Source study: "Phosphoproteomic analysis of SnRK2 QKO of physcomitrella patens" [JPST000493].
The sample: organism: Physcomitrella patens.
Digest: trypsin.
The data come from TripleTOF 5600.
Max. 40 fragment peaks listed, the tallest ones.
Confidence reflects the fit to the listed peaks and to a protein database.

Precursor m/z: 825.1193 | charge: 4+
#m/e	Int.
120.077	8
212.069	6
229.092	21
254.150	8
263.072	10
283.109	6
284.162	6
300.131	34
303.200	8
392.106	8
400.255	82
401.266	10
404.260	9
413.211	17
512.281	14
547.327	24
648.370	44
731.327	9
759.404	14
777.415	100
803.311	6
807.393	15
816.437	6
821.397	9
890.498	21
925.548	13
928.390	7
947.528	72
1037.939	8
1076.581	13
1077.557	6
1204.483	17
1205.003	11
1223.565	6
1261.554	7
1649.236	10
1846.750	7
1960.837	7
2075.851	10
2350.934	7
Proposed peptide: NNAIVC(gsh)NIGHFDNEIDM(ox)EGLETFPGVK (likely)
Observed mass: 3296.448 Da
Assignments:
212.069	b2-NH3
229.092	b2
254.150	int. PGV
263.072	int. DM(ox)
283.109	b3-NH3
300.131	b3
303.200	y3
400.255	y4
413.211	b4
512.281	b5
547.327	y5
648.370	y6
759.404	y7-H2O
777.415	y7
890.498	y8
947.528	y9
1037.939	b16 2+
1076.581	y10
1204.483	b19 2+
1649.236	prec 2+
1846.750	b14
2350.934	b18